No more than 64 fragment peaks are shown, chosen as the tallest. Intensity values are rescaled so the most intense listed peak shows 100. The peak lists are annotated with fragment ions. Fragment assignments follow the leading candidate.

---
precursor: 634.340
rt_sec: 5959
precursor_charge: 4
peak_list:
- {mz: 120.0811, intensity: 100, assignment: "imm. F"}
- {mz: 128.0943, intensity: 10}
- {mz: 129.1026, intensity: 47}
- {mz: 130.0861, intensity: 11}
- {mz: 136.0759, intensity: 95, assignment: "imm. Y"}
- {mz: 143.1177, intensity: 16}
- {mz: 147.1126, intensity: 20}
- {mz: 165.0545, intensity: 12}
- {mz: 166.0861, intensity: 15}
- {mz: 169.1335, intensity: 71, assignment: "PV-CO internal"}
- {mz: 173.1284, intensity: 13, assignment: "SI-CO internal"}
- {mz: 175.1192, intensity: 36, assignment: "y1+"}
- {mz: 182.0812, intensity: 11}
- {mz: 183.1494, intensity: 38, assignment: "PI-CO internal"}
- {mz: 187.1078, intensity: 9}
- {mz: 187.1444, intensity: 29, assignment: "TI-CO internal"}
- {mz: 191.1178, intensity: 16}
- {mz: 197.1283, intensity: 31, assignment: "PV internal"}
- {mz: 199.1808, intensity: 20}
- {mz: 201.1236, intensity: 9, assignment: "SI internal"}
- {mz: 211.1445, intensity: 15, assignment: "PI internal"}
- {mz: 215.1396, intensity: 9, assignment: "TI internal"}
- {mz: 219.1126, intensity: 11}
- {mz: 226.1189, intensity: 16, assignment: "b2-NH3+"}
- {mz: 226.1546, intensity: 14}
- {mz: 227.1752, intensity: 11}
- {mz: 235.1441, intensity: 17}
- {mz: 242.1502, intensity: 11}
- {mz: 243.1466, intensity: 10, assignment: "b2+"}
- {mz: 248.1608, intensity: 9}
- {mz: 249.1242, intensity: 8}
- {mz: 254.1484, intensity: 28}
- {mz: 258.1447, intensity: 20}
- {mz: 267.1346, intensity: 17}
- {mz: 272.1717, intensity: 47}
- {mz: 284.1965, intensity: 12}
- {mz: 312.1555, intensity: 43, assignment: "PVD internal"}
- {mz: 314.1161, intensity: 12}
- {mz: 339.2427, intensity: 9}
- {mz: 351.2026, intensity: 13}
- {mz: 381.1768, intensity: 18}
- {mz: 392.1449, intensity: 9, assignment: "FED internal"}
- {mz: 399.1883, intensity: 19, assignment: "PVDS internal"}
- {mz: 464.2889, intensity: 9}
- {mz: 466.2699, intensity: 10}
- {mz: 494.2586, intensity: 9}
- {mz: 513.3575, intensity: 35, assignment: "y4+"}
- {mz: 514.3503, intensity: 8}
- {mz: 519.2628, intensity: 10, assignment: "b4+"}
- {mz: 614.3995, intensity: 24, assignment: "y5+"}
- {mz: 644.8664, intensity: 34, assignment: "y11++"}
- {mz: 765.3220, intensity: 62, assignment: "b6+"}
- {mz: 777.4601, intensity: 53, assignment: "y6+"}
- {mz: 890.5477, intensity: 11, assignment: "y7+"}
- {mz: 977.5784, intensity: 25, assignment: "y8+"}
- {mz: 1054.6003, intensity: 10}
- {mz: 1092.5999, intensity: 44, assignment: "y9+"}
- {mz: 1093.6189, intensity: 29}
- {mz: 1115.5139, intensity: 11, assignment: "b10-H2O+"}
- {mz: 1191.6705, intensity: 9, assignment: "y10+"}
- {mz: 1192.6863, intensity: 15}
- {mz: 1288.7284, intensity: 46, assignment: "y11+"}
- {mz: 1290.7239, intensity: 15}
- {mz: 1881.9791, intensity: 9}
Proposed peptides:
1. NKFEDMPIGTIPVDSIYTPIKR (0.99)
Mods: none
Chemical formula: C115H184N28O34S
Explained intensity: 62%
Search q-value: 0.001
Neutral mass: 2533.331 Da
Residues whose order the peaks leave open: N1-K2, F3-E4, D5-M6, P7-I11, P19-K21

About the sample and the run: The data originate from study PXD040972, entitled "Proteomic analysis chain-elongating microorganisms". The enzyme used for digestion was trypsin. MS/MS on Q Exactive, fragmentation by HCD.